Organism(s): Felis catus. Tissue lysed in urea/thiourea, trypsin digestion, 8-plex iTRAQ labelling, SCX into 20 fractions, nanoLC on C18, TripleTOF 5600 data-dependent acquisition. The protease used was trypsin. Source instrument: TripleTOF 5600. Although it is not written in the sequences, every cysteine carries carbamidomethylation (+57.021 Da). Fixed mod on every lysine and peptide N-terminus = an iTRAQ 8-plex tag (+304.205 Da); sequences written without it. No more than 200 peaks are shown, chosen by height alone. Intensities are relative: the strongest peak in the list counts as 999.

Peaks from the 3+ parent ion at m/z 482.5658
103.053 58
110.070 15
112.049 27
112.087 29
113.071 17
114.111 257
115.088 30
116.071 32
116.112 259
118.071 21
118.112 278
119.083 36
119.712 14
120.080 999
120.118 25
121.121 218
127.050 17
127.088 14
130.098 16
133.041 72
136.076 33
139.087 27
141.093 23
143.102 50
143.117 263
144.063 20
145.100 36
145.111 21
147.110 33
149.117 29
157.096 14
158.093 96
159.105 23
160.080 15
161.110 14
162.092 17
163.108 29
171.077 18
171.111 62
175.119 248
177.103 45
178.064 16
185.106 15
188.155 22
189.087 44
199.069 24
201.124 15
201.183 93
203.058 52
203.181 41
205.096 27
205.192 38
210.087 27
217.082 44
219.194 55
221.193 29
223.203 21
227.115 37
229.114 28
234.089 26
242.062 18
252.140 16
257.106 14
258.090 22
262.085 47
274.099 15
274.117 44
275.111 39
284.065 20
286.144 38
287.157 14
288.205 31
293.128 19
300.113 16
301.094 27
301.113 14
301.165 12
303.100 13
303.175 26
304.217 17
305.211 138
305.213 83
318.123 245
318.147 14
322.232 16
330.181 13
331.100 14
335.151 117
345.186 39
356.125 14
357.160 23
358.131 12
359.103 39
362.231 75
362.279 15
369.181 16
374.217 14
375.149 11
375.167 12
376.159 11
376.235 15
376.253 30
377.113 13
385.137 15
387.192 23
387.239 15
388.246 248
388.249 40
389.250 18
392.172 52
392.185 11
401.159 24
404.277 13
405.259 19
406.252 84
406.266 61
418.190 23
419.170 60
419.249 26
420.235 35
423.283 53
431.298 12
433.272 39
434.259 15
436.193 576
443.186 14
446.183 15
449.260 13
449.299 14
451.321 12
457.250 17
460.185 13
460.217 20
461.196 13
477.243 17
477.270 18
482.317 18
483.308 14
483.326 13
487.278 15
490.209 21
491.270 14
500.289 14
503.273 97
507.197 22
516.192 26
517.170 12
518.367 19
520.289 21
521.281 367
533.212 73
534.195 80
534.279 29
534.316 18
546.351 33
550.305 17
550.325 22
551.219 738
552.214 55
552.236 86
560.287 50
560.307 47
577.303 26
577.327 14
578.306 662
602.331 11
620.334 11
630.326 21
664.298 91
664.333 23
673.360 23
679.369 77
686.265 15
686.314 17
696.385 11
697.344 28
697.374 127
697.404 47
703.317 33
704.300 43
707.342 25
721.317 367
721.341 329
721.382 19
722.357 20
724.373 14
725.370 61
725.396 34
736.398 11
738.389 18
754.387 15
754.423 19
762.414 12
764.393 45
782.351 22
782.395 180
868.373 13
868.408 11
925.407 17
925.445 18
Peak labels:
175.119,y1
335.151,y2
436.193,y3
551.219,y4
664.298,y5
721.341,y6
868.408,y7
925.407,y8
406.266,b1
521.281,b2
578.306,b3
725.370,b4
782.395,b5
158.093,y1-17
318.123,y2-17
418.190,y3-18
419.170,y3-17
210.087,y3-17^2
533.212,y4-18
534.195,y4-17
703.317,y6-18
704.300,y6-17
503.273,b2-18
560.307,b3-18
764.393,b5-18
550.325,a3
697.374,a4
143.117,int GI-28
171.111,int GI
177.103,int GF-28
189.087,int DT-28
199.069,int DT-18
205.096,int GF
217.082,int DT
234.089,int TC-28
262.085,int TC
359.103,int DTC-18
377.113,int DTC
112.087,immonium R-17
133.041,immonium C(cam)
305.211,tag ion
114.111,tag reporter
116.112,tag reporter
118.112,tag reporter
120.118,tag reporter
121.121,tag reporter
Candidate sequences:
1) TDGFGIDTCR - 99%
Calculated mass: 1444.6923 Da; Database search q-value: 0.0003; From protein: EF-hand domain-containing protein (PCYOX1, A0ABI7ZTT2); Position in protein: 162-171; Protein's organism: Felis catus; Observed mass: 1444.676 Da; Residues the ladder does not order: none